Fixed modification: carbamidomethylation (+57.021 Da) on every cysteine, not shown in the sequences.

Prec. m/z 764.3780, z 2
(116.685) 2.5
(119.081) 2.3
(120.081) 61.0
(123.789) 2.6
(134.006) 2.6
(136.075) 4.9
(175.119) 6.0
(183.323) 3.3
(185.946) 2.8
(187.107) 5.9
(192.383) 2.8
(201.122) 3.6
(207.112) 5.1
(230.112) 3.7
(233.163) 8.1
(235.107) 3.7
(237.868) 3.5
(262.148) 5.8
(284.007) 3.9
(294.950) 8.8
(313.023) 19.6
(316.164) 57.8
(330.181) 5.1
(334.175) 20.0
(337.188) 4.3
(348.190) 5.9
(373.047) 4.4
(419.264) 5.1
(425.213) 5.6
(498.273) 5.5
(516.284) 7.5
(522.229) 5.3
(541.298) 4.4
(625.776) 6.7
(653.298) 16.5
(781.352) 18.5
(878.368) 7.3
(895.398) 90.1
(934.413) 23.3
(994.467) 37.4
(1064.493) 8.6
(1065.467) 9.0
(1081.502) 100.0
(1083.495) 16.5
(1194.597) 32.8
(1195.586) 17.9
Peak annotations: 175.119 [y1], 262.148 [y2], 425.213 [y3], 653.298 [y5], 781.352 [y6], 895.398 [y7], 994.467 [y8], 1081.502 [y9], 1194.597 [y10], 187.107 [b2], 334.175 [b3], 522.229 [y4-NH3], 878.368 [y7-NH3], 316.164 [b3-H2O], 516.284 [b5-H2O], 201.122 [internal-LS], 207.112 [internal-SF-CO], 235.107 [internal-SF], 330.181 [internal-SFL-H2O], 348.190 [internal-SFL], 120.081 [immonium F], 136.075 [immonium Y]
Putative IDs:
#1 VSFLSVNQNNYSR [confident]
Molecular formula: C66H102N20O22 | Calculated monoisotopic mass: 1526.7478 Da | Error: -4.1 ppm | Matched intensity: 75% | Bond coverage: 10 of 12 | Residues whose order the peaks leave open: V1-S2

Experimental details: Origin (species): Homo sapiens. These are HCD spectra.